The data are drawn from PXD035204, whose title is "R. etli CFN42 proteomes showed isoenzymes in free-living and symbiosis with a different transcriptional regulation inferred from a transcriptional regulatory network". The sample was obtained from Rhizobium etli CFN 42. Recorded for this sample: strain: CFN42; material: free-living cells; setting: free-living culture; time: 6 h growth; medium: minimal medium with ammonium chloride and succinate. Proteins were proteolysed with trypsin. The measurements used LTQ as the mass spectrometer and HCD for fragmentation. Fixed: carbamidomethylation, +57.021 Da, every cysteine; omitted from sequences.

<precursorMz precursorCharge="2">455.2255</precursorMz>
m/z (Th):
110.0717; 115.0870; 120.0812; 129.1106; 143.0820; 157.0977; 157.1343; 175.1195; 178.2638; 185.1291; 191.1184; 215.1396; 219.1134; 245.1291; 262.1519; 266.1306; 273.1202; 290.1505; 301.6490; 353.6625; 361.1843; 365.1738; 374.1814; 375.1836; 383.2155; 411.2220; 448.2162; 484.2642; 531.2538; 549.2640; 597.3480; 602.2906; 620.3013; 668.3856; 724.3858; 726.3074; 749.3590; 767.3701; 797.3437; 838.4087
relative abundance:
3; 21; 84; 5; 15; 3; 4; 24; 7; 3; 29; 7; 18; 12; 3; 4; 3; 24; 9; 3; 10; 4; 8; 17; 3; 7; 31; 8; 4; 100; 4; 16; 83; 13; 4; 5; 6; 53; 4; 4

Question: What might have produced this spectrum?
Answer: {"AAFSVGSDR": "99%"}

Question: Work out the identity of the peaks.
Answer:
a2	115.0870
imm. F	120.0812
b2	143.0820
int. VG	157.0977
y1	175.1195
int. AF-CO	191.1184
int. AF	219.1134
y2-NH3	273.1202
b3	290.1505
y6-H2O 2+	301.6490
y7-H2O 2+	375.1836
b7-H2O	602.2906
b7	620.3013
y7-H2O	749.3590
y7	767.3701
y8	838.4087

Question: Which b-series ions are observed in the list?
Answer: b2, b3 and b7.

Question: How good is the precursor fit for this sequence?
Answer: Taking 455.2249 as the calculated m/z, the error equals +1.4 ppm.